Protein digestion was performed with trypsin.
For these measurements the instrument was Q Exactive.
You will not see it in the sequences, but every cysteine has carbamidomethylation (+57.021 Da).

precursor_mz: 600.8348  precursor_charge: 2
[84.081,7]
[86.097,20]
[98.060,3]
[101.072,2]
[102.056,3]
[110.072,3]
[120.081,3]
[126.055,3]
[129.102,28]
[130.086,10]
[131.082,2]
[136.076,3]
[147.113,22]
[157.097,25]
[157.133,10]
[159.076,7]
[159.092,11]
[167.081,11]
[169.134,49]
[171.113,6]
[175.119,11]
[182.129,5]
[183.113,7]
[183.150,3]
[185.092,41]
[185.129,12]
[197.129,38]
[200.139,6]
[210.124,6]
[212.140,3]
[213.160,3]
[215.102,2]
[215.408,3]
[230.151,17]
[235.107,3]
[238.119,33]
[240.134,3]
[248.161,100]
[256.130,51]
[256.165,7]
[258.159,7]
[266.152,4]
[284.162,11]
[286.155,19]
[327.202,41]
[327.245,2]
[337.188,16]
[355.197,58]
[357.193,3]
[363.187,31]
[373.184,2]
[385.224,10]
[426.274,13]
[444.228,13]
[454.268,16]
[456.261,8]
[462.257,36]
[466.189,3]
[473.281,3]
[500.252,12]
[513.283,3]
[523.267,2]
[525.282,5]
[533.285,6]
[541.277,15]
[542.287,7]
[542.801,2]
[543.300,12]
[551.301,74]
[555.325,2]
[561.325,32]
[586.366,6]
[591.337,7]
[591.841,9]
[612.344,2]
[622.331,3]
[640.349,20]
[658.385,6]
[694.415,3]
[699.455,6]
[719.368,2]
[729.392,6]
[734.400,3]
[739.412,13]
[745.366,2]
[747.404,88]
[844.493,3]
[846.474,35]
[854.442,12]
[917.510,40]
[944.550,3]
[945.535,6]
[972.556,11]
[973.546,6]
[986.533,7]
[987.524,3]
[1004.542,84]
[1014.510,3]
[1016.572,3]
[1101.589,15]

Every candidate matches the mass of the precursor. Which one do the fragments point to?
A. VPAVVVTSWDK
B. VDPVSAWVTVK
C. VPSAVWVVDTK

Pick C, VPSAVWVVDTK. The number of matched b and y ions is 5 for A, 5 for B and 17 for C.

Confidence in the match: 0.99
Marked peaks: 84.081 = imm(K-17) | 129.102 = y1-18 | 130.086 = y1-17 | 131.082 = int. SA-28 | 147.113 = y1 | 157.097 = int. PS-28 | 159.076 = int. SA | 159.092 = imm(W) | 167.081 = int. PS-18 | 169.134 = a2 | 171.113 = int. AV | 185.092 = int. PS | 197.129 = b2 | 215.102 = int. VD | 230.151 = y2-18 | 238.119 = int. PSA-18 | 248.161 = y2 | 256.130 = int. PSA | 256.165 = a3 | 258.159 = int. VW-28 | 266.152 = b3-18 | 284.162 = b3 | 286.155 = int. VW | 327.202 = a4 | 337.188 = b4-18 | 355.197 = b4 | 357.193 = int. AVW | 363.187 = y3 | 385.224 = int. VWV | 426.274 = a5 | 444.228 = int. SAVW | 454.268 = b5 | 456.261 = int. AVWV | 462.257 = y4 | 500.252 = int. WVVD | 541.277 = int. PSAVW | 551.301 = y10^2 | 561.325 = y5 | 622.331 = b6-18 | 640.349 = b6 | 729.392 = y6-18 | 739.412 = b7 | 747.404 = y6 | 846.474 = y7 | 917.510 = y8 | 986.533 = y9-18 | 987.524 = y9-17 | 1004.542 = y9 | 1101.589 = y10